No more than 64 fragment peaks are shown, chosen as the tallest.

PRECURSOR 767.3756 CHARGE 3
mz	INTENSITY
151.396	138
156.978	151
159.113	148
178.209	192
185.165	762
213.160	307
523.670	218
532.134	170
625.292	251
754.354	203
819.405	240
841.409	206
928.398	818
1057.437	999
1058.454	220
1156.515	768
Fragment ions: 185.165: a2; 213.160: b2; 625.292: y5; 928.398: y8; 1057.437: y9; 1156.515: y10
Top candidate: IVETVTESVSVVESSEFSESR
Estimated confidence: strong
Not ruled out: none found
PTMs: none; Chemical formula: C97H158N24O40; Error: -0.8 ppm; Matched intensity: 67%; Source protein: Juvenile hormone esterase-like isoform X1 (LOC113498447, A0A7E5W0T6); Protein positions: 554-574; Taxon: Trichoplusia ni; Precursor neutral mass: 2299.105 Da; Residues the ladder does not order: I1-V2, E3-V11, S14-E16, F17-R21

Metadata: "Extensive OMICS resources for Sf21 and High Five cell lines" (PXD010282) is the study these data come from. The study covers Spodoptera frugiperda and Trichoplusia ni. Sample conditions: strain: High Five; material: cells; extract: tryptic peptides, high pH reversed-phase prefractionated; method: MaxQuant Andromeda peak list, HCD FTMS. The proteins had been digested by trypsin. The software merged each recognised isotope cluster into one peak at charge 1.